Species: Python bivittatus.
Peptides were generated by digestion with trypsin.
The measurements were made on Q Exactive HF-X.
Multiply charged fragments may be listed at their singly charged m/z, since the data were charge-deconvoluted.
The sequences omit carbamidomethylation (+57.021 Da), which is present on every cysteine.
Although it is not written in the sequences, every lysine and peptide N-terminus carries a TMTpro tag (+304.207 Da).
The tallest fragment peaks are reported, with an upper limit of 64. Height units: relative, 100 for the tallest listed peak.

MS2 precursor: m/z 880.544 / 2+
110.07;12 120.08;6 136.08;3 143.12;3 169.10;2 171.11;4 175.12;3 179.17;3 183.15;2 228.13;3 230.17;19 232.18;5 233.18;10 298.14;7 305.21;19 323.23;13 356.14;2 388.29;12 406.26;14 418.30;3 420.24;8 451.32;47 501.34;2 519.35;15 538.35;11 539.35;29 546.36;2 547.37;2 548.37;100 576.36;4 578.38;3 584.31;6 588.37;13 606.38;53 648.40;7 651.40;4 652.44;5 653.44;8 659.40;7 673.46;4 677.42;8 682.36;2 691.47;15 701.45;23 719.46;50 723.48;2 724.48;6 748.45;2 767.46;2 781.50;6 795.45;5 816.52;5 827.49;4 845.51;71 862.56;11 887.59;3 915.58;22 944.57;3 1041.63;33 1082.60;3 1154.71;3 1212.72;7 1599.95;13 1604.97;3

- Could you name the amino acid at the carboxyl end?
  Lysine, written K.

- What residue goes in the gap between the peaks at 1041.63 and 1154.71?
  That is a gap of 113.08, so it matches leucine or isoleucine (L/I) (residue mass 113.08).

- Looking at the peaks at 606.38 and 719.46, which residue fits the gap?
  For a gap of 113.08, the match is leucine or isoleucine (L/I), with residue mass 113.08.

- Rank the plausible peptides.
  TLSIPVPAEPK, 99%

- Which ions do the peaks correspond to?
  int. PA 169.10, int. PAE 298.14, whole tag 305.21, b1 406.26, y1 451.32, b2-H2O 501.34, b2 519.35, y2 548.37, a3 578.38, b3-H2O 588.37, b3 606.38, y3-H2O 659.40, y3 677.42, a4 691.47, b4-H2O 701.45, b4 719.46, y4 748.45, b5 816.52, y5-H2O 827.49, y5 845.51, a6 887.59, b6 915.58, y6 944.57, y7 1041.63, y8 1154.71, b9 1212.72